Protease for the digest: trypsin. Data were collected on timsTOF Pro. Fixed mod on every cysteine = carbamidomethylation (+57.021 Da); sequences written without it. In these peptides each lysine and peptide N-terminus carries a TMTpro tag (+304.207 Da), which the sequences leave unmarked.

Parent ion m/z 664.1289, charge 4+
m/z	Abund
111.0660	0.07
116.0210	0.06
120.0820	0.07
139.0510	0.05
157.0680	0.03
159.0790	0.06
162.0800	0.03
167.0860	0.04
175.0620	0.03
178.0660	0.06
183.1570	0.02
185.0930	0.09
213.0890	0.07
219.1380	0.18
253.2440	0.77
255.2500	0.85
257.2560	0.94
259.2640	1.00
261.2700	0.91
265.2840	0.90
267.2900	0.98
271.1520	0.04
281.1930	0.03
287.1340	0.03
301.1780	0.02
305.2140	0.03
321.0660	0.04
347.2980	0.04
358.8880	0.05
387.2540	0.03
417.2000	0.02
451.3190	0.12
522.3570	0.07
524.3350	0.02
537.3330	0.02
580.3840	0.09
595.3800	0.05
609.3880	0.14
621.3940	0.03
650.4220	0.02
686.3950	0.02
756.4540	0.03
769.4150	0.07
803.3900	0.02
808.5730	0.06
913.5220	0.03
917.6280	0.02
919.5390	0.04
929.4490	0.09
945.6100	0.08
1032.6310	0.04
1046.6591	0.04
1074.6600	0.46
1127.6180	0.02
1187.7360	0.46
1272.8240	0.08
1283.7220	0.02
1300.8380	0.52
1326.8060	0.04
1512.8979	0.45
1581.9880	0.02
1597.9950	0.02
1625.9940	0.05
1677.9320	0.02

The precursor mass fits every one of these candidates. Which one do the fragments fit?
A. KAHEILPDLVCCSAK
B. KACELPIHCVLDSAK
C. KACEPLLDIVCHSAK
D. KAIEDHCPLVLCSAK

A
The b and y ions that match come to 11 for A, 3 for B, 3 for C and 4 for D.

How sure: 0.99
Annotated peaks: tag ion at 305.2140; b4³⁺ at 358.8880; y1 at 451.3190; y2 at 522.3570; y3 at 609.3880; y4 at 769.4150; y5 at 929.4490; b3 at 945.6100; a4 at 1046.6591; b4 at 1074.6600; b5 at 1187.7360; b8 at 1512.8979; a9 at 1597.9950; b9 at 1625.9940